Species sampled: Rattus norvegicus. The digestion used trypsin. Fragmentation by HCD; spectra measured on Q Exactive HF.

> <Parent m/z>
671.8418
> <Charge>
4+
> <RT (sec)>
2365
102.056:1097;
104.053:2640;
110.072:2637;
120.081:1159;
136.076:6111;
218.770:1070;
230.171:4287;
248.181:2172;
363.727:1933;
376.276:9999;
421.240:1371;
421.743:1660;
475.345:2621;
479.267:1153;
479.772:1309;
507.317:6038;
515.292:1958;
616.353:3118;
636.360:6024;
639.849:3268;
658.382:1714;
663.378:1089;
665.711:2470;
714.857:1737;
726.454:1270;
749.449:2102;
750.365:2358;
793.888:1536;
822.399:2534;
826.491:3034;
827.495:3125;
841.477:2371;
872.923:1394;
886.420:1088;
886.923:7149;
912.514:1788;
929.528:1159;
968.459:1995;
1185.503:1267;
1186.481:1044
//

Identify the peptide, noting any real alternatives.
[+229.1629]-GK[+229.1629]EC[+57.0215]TFSC[+57.0215]ASGEYLEMK[+229.1629]
Match confidence: high

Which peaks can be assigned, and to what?
102.056 [imm. E]; 104.053 [imm. M]; 120.081 [imm. F]; 136.076 [imm. Y]; 230.171 [cleaved tag]; 376.276 [y1]; 507.317 [y2]; 636.360 [y3]; 714.857 [b8^2]; 749.449 [y4]; 750.365 [b9^2]; 793.888 [b10^2]; 822.399 [b11^2]; 886.923 [b12^2]; 912.514 [y5]; 968.459 [b13^2]

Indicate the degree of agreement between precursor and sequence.
+4.3 ppm, based on a calculated m/z of 671.8389.

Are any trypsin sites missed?
The sequence shows 1: after K2.

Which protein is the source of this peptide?
Similar to RIKEN cDNA 9330182L06 (Predicted), isoform CRA_a (Elapor2, A6K224), residues 99 to 115.